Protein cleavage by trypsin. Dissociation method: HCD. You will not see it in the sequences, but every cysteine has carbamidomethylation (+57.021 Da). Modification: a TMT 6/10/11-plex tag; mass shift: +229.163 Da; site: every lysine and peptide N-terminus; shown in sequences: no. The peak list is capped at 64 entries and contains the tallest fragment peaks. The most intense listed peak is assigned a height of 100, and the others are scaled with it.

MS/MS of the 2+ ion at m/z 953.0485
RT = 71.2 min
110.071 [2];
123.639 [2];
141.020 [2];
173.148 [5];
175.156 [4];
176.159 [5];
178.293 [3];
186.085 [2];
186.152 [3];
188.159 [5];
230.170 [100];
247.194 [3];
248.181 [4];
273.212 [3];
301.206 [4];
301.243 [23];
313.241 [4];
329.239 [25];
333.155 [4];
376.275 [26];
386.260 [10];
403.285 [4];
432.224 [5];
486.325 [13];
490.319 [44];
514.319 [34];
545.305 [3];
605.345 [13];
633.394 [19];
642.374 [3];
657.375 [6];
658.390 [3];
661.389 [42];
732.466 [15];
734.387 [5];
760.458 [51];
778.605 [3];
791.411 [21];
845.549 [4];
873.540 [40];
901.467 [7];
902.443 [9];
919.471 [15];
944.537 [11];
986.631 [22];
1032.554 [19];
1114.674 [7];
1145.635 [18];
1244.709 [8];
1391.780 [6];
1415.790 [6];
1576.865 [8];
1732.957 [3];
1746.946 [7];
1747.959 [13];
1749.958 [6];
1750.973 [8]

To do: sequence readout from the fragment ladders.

Precursor record: m/z 953.0485 | charge 2+ | neutral mass 1904.082 Da.

y-ion series, C-terminus onward, starting at 19.018 (water plus a proton):
y1 376.275: +357.257 = K(+229.16)
y2 490.319: +114.044 = N
y3 605.345: +115.026 = D
y4 734.387: +129.042 = E
y5 791.411: +57.024 = G
y6 919.471: +128.060 = Q
y7 1032.554: +113.083 = L/I
y8 1145.635: +113.081 = L/I
y9 1244.709: +99.074 = V
y10 1391.780: +147.071 = F
y12 1576.865: +185.085 = tentatively A + N, or G + Q, order unknown
Last y ion to whole peptide (MH+): 328.22 = V with the terminal +229.16

b-ion ladder, read starting at the N-terminus, from a single proton (1.007):
b1 329.239: +328.232 = V with the terminal +229.16
b2 386.260: +57.021 = G
b3 514.319: +128.059 = Q
b4 661.389: +147.070 = F
b5 760.458: +99.069 = V
b6 873.540: +113.082 = L/I
b7 986.631: +113.091 = L/I
b8 1114.674: +128.043 = Q

Match: VGQFVLIQGEDNK, calculated mass 1904.077 Da. The ladders do not distinguish L from I.

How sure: 0.99
Ion assignments:
mz,ion
376.275,y1
490.319,y2
605.345,y3
734.387,y4
791.411,y5
919.471,y6
1032.554,y7
1145.635,y8
1244.709,y9
1391.780,y10
1576.865,y12
329.239,b1
386.260,b2
514.319,b3
661.389,b4
760.458,b5
873.540,b6
986.631,b7
1114.674,b8
1415.790,b11
901.467,y6-H2O
902.443,y6-NH3
301.243,a1
486.325,a3
633.394,a4
732.466,a5
845.549,a6
944.537,precursor-NH3++
186.085,int(GQ)
333.155,int(GQF)
432.224,int(GQFV)
230.170,whole tag